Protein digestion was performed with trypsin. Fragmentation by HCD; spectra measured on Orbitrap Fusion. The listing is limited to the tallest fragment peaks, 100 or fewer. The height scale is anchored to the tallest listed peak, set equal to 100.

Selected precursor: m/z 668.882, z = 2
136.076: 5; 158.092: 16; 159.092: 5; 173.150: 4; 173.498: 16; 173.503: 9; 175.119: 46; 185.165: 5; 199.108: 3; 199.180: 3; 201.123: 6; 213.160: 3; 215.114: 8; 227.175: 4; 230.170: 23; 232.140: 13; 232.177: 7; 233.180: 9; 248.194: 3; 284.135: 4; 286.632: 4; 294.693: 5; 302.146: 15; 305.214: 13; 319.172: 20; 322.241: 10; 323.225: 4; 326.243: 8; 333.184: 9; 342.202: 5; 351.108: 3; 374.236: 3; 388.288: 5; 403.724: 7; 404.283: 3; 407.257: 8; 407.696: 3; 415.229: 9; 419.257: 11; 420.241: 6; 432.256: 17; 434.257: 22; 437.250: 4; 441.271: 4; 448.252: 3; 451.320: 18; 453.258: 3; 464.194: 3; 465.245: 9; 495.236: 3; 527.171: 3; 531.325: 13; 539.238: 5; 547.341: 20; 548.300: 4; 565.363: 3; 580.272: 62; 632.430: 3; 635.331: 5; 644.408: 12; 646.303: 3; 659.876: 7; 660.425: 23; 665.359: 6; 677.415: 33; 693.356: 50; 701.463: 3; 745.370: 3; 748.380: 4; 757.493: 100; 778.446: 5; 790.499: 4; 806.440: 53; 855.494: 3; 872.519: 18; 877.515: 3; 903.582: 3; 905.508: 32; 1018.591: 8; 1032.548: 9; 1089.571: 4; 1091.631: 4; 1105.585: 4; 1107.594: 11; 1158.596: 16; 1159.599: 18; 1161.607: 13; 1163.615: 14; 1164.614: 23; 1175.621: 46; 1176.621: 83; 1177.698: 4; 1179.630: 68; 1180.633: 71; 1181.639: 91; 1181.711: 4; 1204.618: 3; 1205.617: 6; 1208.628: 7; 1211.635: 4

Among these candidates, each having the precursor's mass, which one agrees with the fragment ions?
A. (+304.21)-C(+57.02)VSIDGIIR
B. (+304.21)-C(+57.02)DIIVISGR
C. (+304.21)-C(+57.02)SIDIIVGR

Option B, (+304.21)-C(+57.02)DIIVISGR.

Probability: 99%
Peaks accounted for:
mz,ion
158.092,y1-NH3
175.119,y1
215.114,y2-NH3
232.140,y2
302.146,y3-NH3
305.214,whole tag
319.172,y3
326.243,IIV internal
342.202,DII internal
415.229,y4-NH3
432.256,y4
437.250,a1
441.271,DIIV internal
465.245,b1
531.325,y5
580.272,b2
644.408,y6
659.876,parent-H2O²⁺
665.359,a3
693.356,b3
757.493,y7
778.446,a4
806.440,b4
855.494,y8-NH3
872.519,y8
877.515,a5
905.508,b5
1018.591,b6